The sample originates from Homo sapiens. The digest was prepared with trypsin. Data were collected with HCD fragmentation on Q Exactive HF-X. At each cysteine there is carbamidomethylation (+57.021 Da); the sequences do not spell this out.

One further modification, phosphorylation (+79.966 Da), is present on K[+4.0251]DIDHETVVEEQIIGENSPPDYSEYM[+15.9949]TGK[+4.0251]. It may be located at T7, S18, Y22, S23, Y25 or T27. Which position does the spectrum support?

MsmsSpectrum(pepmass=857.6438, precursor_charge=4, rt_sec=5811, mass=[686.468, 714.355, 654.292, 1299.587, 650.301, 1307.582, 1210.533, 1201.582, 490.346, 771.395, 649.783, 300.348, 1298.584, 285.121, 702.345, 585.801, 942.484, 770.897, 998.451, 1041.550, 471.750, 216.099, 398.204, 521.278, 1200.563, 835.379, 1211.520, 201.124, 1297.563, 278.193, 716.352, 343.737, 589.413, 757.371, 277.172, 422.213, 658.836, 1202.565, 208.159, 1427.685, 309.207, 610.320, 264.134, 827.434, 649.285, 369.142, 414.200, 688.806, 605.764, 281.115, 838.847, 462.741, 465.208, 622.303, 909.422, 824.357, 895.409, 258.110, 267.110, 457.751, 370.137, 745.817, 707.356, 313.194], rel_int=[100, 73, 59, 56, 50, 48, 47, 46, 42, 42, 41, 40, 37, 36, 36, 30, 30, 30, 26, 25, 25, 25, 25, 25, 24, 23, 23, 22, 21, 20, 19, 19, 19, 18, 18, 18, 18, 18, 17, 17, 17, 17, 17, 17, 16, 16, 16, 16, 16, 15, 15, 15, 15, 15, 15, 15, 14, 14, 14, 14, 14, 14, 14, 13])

On the basis of y11 2+ at 654.292, y10 at 1210.533 and y11 at 1307.582, the site that fits is S18, not Y22. S18 accounts for y11 2+ at 654.292, y10 at 1210.533 and y11 at 1307.582, which S23 cannot do. Placement on S18 fits y11 2+ at 654.292, y10 at 1210.533 and y11 at 1307.582; placement on Y25 does not. The modification is on S18: K[+4.0251]DIDHETVVEEQIIGENS[+79.9663]PPDYSEYM[+15.9949]TGK[+4.0251].

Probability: 0.99
Peak annotations: y2 208.159 | y3 309.207 | y7 835.379 | y8 998.451 | y10 1210.533 | y10 2+ 605.764 | y11 1307.582 | y11 2+ 654.292 | b7 2+ 422.213 | b8 942.484 | b8 2+ 471.750 | b9 1041.550 | b9 2+ 521.278 | b10 2+ 585.801 | b12 1427.685 | b12 2+ 714.355 | b13 2+ 770.897 | b14 2+ 827.434 | y12-H3PO4 2+ 688.806 | y13-H3PO4 2+ 745.817 | y15-H3PO4 2+ 838.847 | y16-H3PO4 2+ 895.409 | b8-H2O 2+ 462.741 | IGEN internal 414.200 | b13 2+ 13C 771.395